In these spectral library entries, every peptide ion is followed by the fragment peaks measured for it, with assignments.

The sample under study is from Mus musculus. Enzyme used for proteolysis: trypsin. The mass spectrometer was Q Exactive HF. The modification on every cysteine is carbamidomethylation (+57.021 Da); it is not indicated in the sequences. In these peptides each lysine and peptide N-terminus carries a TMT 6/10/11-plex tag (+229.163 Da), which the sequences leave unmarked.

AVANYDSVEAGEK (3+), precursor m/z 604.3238
(120.081, 3.0) (136.076, 71.3) [imm(Y)] (155.082, 3.2) (159.113, 12.2) [internal SV-CO] (173.092, 3.3) (175.119, 5.4)
(176.160, 4.7) (183.077, 5.8) (185.056, 2.8) [internal DS-H2O] (187.071, 5.0) [internal GE] (187.108, 5.6) [internal SV] (188.160, 5.3)
(201.123, 3.8) [internal VE-CO] (203.066, 4.3) [internal DS] (211.420, 5.8) (211.428, 10.3) (213.087, 3.2) (229.118, 5.4) [internal VE]
(230.170, 71.3) [tag ion] (233.092, 4.9) (236.160, 2.6) (244.157, 2.9) [y2-H2O++] (248.181, 9.7) (261.087, 3.3)
(273.212, 7.5) [a1] (274.188, 6.3) (279.097, 9.5) [internal YD] (301.207, 27.3) [b1] (304.129, 6.3) (345.197, 3.6)
(348.119, 7.7) (359.213, 2.6) (372.281, 10.9) [a2] (375.272, 2.9) (376.276, 63.7) [y1] (400.276, 52.4) [b2]
(430.250, 2.6) (458.224, 3.9) (471.313, 43.1) [b3] (487.308, 4.6) [y2-H2O] (488.339, 2.9) (489.360, 2.7)
(505.318, 17.4) [y2] (544.329, 3.0) [y3-H2O] (557.361, 7.2) [a4] (562.340, 61.3) [y3] (572.324, 9.8) (584.353, 5.2)
(585.356, 100.0) [b4] (615.366, 4.2) [y4-H2O] (633.377, 35.1) [y4] (643.362, 8.4) (720.425, 6.8) [a5] (744.409, 7.6) [y5-H2O]
(748.419, 15.7) [b5] (762.419, 16.1) [y5] (846.418, 2.9) [b6-NH3] (861.498, 3.8) (863.446, 41.3) [b6] (915.441, 3.5)
(922.483, 5.7) [a7] (932.467, 36.3) [b7-H2O] (950.478, 20.8) [b7] (1049.543, 2.6) [b8]
Estimated probability: 99%